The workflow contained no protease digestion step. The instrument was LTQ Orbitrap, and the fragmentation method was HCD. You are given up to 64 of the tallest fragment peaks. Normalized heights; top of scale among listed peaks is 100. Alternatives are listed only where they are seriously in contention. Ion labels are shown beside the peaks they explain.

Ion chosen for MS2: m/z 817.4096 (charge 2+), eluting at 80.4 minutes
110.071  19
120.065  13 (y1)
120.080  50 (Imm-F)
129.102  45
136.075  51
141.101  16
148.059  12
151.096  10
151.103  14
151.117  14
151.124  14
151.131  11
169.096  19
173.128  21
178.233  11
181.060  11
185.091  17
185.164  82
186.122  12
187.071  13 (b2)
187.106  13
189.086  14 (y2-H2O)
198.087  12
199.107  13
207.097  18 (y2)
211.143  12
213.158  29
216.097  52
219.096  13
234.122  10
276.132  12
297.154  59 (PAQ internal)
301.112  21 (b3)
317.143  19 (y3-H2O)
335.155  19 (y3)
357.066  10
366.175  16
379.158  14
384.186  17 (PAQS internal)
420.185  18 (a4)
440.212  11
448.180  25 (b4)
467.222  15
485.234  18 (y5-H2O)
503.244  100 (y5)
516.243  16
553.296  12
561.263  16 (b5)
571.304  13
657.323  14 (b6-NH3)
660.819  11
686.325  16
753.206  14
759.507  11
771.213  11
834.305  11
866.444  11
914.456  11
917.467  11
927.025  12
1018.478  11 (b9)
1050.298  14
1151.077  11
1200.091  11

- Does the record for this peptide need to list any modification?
  No.

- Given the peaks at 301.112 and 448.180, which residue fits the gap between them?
  The residue matching the gap of 147.068 is phenylalanine (F), residue mass 147.068.

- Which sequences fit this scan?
    ADNFLLENTLPAQST, 0.99

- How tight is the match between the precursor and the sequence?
  The error is +3.1 ppm, given a calculated m/z of 817.4070.

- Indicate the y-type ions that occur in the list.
  y1, y2, y3 and y5.